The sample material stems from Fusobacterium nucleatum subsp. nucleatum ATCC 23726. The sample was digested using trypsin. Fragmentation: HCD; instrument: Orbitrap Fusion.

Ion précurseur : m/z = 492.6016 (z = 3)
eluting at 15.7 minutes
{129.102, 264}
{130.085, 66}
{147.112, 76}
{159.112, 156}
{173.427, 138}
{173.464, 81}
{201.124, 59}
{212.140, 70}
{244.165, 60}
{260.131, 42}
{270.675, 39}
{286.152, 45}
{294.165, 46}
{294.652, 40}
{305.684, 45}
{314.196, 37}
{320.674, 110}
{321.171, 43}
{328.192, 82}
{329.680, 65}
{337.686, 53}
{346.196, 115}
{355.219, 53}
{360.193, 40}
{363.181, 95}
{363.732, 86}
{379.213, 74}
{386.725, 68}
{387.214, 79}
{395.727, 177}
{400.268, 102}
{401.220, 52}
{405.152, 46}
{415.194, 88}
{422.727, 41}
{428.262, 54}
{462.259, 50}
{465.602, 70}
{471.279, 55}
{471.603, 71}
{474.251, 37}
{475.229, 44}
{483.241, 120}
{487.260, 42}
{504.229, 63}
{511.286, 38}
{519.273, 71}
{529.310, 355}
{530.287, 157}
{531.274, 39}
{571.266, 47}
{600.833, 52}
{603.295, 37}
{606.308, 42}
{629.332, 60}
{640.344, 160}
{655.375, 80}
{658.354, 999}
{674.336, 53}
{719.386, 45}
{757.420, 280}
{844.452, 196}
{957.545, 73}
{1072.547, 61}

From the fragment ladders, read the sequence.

The precursor has m/z 492.6016 and charge 3+, which gives a neutral mass of 1474.783 Da.

From the C-terminus, the y series, with water plus one proton (19.018) as its origin:
y1 147.112: +128.094 = K
y2 244.165: +97.053 = P
y3 400.268: +156.103 = R
y4 529.310: +129.042 = E
y5 658.354: +129.044 = E
y6 757.420: +99.066 = V
y7 844.452: +87.032 = S
y8 957.545: +113.093 = L/I
Whole peptide (MH+) minus the last y ion: 518.25 = a stretch that the mass alone does not identify

Partial sequence: <518.25>LSVEERPK. L = Leu or Ile.

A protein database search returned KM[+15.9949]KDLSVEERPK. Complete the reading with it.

518.25 = KM[+15.9949]KD (calculated 518.252)
Whole peptide: calculated 1474.781 Da, measured 1474.783.

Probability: 0.99
Fragment annotation: 147.112 = y1 | 244.165 = y2 | 400.268 = y3 | 529.310 = y4 | 658.354 = y5 | 329.680 = y5^2 | 757.420 = y6 | 379.213 = y6^2 | 844.452 = y7 | 422.727 = y7^2 | 957.545 = y8 | 1072.547 = y9 | 600.833 = y10^2 | 260.131 = b4^2 | 719.386 = b6 | 360.193 = b6^2 | 474.251 = b8^2 | 129.102 = y1-H2O | 130.085 = y1-NH3 | 640.344 = y5-H2O | 320.674 = y5-H2O^2 | 321.171 = y5-NH3^2 | 212.140 = b2-CH4SO | 655.375 = b6-CH4SO | 401.220 = b7-NH3^2 | 201.124 = int LS | 286.152 = int ER | 415.194 = int EER